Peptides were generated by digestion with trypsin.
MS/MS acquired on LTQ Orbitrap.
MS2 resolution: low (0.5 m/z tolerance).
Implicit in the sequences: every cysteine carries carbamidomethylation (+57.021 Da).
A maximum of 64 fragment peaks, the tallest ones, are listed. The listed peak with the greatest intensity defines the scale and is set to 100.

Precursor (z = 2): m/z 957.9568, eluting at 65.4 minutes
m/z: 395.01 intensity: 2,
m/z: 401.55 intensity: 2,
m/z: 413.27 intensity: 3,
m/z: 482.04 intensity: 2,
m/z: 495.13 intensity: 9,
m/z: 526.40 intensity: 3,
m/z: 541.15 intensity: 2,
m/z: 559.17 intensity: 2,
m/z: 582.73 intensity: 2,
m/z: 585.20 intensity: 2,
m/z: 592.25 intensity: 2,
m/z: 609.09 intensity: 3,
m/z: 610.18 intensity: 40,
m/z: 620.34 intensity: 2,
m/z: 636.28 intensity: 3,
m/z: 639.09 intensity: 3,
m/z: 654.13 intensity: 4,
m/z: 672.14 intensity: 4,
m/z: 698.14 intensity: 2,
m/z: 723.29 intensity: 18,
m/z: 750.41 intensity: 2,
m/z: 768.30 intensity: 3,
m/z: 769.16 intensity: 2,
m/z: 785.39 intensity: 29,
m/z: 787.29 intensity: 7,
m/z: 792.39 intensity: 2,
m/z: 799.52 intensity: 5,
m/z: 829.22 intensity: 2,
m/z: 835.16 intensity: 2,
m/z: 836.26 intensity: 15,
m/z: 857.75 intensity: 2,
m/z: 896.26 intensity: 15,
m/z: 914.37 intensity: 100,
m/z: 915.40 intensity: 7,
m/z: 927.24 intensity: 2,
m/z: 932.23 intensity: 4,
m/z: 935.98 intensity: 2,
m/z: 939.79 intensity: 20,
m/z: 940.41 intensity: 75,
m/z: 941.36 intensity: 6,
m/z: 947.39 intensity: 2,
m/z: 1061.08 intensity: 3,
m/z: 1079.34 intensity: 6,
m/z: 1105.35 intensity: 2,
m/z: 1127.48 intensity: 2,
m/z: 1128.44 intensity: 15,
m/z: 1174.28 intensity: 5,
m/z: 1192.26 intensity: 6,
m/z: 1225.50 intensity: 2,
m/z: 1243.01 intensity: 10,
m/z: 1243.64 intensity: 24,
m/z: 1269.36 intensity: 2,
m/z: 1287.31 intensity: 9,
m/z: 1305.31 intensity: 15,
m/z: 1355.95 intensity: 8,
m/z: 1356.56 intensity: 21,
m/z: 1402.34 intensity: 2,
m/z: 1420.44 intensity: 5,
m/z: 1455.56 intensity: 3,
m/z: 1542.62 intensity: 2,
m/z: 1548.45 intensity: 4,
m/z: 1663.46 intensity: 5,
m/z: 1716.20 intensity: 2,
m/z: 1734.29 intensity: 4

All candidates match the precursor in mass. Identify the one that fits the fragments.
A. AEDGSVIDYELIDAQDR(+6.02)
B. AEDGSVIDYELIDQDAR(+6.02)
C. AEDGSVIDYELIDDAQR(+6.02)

Choice B, AEDGSVIDYELIDQDAR(+6.02).

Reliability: almost certain, 99%
Assigned peaks:
  495.13 y(4)+
  541.15 b(6)-H2O+
  559.17 b(6)+
  592.25 y(5)-H2O+
  610.18 y(5)+
  654.13 b(7)-H2O+
  672.14 b(7)+
  723.29 y(6)+
  787.29 b(8)+
  836.26 y(7)+
  932.23 b(9)-H2O+
  947.39 y(8)-H2O+
  1079.34 b(10)+
  1128.44 y(9)+
  1174.28 b(11)-H2O+
  1192.26 b(11)+
  1225.50 y(10)-H2O+
  1243.64 y(10)+
  1287.31 b(12)-H2O+
  1305.31 b(12)+
  1356.56 y(11)+
  1420.44 b(13)+
  1455.56 y(12)+
  1548.45 b(14)+
  1663.46 b(15)+